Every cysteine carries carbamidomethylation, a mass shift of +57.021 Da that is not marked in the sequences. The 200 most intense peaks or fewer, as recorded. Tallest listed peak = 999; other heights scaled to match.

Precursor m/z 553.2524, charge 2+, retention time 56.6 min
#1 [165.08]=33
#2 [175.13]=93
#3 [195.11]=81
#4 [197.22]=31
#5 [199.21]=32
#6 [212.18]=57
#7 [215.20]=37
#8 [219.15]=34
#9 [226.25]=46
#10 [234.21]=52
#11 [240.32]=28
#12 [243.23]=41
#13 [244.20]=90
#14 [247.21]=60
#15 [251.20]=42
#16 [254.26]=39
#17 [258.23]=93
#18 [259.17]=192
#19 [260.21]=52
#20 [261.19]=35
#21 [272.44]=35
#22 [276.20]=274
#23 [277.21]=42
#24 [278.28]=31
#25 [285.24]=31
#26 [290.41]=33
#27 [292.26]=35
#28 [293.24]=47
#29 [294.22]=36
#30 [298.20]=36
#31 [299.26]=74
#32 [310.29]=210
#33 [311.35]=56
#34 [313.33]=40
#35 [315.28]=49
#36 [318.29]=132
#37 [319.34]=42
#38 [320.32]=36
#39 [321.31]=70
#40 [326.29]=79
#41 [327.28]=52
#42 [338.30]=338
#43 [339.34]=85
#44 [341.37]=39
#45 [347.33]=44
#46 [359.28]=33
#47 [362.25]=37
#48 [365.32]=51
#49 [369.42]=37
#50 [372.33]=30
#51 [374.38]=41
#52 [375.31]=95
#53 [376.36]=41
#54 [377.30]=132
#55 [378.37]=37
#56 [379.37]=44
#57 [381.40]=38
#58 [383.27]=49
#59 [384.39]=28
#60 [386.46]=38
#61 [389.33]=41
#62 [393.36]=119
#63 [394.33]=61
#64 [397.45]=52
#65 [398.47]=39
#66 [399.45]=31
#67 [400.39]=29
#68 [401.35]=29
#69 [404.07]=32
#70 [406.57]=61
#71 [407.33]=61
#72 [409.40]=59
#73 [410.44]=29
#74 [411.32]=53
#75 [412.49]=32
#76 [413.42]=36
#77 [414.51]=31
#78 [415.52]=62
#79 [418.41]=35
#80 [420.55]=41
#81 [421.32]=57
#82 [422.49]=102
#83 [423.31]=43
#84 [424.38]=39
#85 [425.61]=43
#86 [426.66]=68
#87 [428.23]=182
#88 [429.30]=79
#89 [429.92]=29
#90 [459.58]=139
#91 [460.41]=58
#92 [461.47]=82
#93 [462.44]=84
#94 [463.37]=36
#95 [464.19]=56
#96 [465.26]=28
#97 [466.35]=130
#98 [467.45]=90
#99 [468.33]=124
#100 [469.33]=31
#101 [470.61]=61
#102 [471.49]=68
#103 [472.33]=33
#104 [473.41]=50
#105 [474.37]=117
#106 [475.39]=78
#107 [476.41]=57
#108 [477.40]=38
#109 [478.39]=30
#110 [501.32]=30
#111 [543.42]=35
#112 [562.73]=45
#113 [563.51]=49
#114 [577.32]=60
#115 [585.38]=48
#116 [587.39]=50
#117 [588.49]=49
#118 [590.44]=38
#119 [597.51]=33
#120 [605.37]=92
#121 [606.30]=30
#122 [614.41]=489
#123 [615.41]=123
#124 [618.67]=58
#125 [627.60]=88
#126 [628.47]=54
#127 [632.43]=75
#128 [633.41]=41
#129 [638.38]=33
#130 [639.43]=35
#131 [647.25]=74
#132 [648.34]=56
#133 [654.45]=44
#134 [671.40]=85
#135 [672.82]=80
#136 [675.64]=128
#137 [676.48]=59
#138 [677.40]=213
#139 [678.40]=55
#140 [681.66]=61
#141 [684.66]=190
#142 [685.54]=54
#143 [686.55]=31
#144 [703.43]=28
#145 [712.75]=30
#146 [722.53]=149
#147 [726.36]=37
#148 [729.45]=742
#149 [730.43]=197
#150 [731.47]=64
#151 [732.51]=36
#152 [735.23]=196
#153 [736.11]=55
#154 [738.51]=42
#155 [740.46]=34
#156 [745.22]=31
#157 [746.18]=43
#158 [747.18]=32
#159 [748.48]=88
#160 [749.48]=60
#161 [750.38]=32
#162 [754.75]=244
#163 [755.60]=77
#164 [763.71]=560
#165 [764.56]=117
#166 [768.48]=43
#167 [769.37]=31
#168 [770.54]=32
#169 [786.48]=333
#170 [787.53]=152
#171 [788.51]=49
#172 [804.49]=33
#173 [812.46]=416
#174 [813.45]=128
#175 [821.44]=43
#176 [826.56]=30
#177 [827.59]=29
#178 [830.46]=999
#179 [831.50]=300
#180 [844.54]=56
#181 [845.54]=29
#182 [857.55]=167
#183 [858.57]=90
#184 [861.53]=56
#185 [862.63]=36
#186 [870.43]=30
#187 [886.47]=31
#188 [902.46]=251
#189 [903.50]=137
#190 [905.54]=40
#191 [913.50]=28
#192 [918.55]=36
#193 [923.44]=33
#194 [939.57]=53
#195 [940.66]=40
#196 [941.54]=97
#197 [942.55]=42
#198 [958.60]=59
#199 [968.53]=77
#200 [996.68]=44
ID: M[Oxidation]QTDIYYR (0.99)
Precursor mass error: -0.7 ppm
Share of listed intensity explained: 27%
Measured neutral mass: 1104.490 Da
Interpreted peaks: 175.13 = y(1) | 338.30 = y(2) | 501.32 = y(3) | 614.41 = y(4) | 729.45 = y(5) | 830.46 = y(6) | 276.20 = b(2) | 377.30 = b(3) | 605.37 = b(5) | 768.48 = b(6) | 941.54 = y(7)-NH3 | 258.23 = b(2)-H2O | 259.17 = b(2)-NH3 | 913.50 = b(7)-H2O | 378.37 = b(3) iso1 | 606.30 = b(5) iso1 | 615.41 = y(4) iso1 | 730.43 = y(5) iso1 | 831.50 = y(6) iso1 | 942.55 = y(7)-NH3 iso1

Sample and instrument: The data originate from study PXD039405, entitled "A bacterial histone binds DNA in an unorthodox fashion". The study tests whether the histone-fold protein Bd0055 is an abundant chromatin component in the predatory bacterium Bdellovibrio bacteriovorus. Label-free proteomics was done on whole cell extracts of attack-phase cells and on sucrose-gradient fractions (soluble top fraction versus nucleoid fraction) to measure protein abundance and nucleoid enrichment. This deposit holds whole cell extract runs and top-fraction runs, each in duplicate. Recorded for this sample: organism: Bdellovibrio bacteriovorus; material: cells; extract: sucrose gradient top fraction (soluble cytosolic proteins); method: LTQ Orbitrap Velos, CID, 120 min stepped gradient. Proteins were subjected to digestion with trypsin. Fragmented using CID. Fragment tolerance: 0.5 m/z.